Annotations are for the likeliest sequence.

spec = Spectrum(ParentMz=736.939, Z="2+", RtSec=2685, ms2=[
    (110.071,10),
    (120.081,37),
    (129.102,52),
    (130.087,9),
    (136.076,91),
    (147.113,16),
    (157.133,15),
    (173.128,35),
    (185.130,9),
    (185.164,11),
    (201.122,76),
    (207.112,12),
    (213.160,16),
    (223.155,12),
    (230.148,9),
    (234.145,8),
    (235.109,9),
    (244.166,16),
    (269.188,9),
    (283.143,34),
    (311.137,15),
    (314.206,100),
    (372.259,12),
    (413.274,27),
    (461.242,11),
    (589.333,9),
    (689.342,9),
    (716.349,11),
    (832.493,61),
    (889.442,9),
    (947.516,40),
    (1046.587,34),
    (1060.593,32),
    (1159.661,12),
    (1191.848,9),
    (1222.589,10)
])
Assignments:
y_1-18: 129.10
y_1-17: 130.09
immonium Y: 136.08
y_1: 147.11
a_2: 173.13
internal LV-28: 185.16
b_2: 201.12
internal LV: 213.16
y_2: 244.17
b_3: 314.21
y_3: 372.26
b_4: 413.27
internal PTYVK: 589.33
y_7: 832.49
y_8: 947.52
y_9: 1060.59
y_10: 1159.66
Best hit: SLLVLDPTYVKPK
Probability correct: 0.99
Molecular formula: C70H117N15O19
Theoretical neutral mass: 1471.8650 Da
Matched intensity: 69%
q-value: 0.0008
Protein: Nuclear segregation protein BFR1 (BFR1, P38934)
Protein positions: 295-307
Species: Saccharomyces cerevisiae
Neutral mass: 1471.863 Da

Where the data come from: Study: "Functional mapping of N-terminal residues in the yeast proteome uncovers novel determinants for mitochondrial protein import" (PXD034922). Sample organism: Saccharomyces cerevisiae. Recorded for this sample: strain: BY4741; material: cells; genotype: ARD1-protein A tagged; treatment: bait Ard1p (NatA); extract: IgG affinity purification of translating ribosomes (sel-TRAP). The sample was digested using trypsin. Spectra from Q Exactive, fragmentation method HCD.